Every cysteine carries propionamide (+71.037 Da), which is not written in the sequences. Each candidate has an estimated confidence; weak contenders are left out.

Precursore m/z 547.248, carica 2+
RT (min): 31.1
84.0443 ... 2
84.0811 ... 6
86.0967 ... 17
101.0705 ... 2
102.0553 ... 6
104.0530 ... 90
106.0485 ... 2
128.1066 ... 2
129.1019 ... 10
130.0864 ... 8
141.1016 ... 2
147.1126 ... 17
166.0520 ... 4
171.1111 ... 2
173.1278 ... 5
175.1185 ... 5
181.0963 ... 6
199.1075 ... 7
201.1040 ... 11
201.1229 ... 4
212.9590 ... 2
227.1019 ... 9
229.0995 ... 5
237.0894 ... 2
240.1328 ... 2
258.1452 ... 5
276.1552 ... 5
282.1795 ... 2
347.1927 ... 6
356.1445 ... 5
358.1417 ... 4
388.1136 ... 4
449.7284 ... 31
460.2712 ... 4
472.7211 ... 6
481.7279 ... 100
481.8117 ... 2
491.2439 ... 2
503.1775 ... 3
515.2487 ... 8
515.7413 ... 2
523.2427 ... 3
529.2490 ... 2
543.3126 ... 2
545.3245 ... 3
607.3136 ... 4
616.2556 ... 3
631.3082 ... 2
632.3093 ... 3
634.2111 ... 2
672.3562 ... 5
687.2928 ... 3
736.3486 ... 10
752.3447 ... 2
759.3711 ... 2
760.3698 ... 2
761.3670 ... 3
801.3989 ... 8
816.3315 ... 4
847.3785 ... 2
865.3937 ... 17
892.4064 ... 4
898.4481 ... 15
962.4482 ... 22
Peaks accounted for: 84.04 [imm(E-H2O)]; 84.08 [imm(K-NH3)]; 86.10 [imm(L/I)]; 102.06 [imm(E)]; 104.05 [imm(M)]; 129.10 [y1-H2O]; 130.09 [y1-NH3]; 147.11 [y1]; 199.11 [int. PE-CO]; 201.10 [a2]; 227.10 [int. PE]; 229.10 [b2]; 258.15 [y2-H2O]; 276.16 [y2]; 347.19 [y3]; 356.14 [int. PEE]; 358.14 [b3]; 449.73 [y8-CH4SO++]; 460.27 [y4]; 472.72 [y8-H2O++]; 481.73 [y8++]; 503.18 [int. PEEM(ox)]; 515.25 [precursor-CH4SO++]; 543.31 [y5-CH4SO]; 607.31 [y5]; 634.21 [b5]; 672.36 [y6-CH4SO]; 736.35 [y6]; 801.40 [y7-CH4SO]; 847.38 [y7-H2O]; 865.39 [y7]; 898.45 [y8-CH4SO]; 962.45 [y8]
Top candidate: MPEEM(ox)LAEK
Chance of being right: 99%
Formula: C45H76N10O17S2 | Share of listed intensity explained: 84% | Bonds covered: 8 of 8 | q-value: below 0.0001 | Observed mass: 1092.481 Da | Residues the ladder does not order: none

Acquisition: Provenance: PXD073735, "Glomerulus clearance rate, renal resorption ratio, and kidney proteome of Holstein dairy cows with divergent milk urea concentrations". The sample was prepared from Bos taurus. Experimental condition: strain: German Holstein; material: kidney cortex and medulla; medium: total mixed ration, 15% crude protein. The peptides come from proteins digested with trypsin. The measurements were made on Q Exactive HF.